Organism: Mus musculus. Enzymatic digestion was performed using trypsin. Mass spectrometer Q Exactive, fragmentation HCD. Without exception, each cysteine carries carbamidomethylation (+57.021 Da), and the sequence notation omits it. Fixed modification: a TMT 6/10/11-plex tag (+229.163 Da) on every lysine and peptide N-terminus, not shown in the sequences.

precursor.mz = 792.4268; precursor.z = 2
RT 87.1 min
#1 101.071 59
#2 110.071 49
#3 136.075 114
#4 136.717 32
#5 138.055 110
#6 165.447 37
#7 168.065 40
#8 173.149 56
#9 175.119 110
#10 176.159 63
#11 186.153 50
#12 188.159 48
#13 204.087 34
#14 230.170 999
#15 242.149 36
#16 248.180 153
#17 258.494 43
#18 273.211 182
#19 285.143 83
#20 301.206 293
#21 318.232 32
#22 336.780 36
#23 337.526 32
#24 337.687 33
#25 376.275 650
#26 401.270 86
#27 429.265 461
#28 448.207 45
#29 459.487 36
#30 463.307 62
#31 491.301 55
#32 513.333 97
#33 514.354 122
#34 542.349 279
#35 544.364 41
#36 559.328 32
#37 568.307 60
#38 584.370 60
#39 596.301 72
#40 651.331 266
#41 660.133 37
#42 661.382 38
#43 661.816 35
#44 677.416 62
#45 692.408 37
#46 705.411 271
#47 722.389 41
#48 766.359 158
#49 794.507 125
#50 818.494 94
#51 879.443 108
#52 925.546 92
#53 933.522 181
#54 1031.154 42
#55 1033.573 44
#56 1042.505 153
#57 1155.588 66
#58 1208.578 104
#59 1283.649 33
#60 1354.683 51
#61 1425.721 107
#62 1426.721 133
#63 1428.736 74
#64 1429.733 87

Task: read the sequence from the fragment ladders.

Neutral precursor mass: 1582.839 Da, from m/z 792.4268 at charge 2+.

y ladder from the C-terminus, baseline water + proton = 19.018:
y1 376.275: +357.257 = K(+229.16)
y2 491.301: +115.026 = D
y3 651.331: +160.030 = C(+57.02)
y4 766.359: +115.028 = D
y5 879.443: +113.084 = L/I
y6 1042.505: +163.062 = Y
y7 1155.588: +113.083 = L/I
y8 1283.649: +128.061 = Q
Going from the last y ion to the whole peptide (MH+): 300.20 = A with the terminal +229.16

b-ion series, N-terminus onward, starting at 1.007 (a proton):
b1 301.206: +300.199 = A with the terminal +229.16
b2 429.265: +128.059 = Q
b3 542.349: +113.084 = L/I
b4 705.411: +163.062 = Y
b5 818.494: +113.083 = L/I
b6 933.522: +115.028 = D
b8 1208.578: +275.056 = a gap (could be C(+57.02) + D, in either order)
The last b ion falls 357.26 short of MH+ minus water, which corresponds to K(+229.16)

The peptide assignment is AQLYIDCDK, for which the calculated mass is 1582.843 Da. The ladders do not distinguish L from I.

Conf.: confident, 99%
What each peak is: 101.071 is imm Q, 136.075 is imm Y, 230.170 is whole tag, 242.149 is int. QL, 273.211 is a1, 301.206 is b1, 376.275 is y1, 401.270 is a2, 429.265 is b2, 491.301 is y2, 514.354 is a3, 542.349 is b3, 651.331 is y3, 677.416 is a4, 705.411 is b4, 766.359 is y4, 818.494 is b5, 879.443 is y5, 933.522 is b6, 1042.505 is y6, 1155.588 is y7, 1208.578 is b8, 1283.649 is y8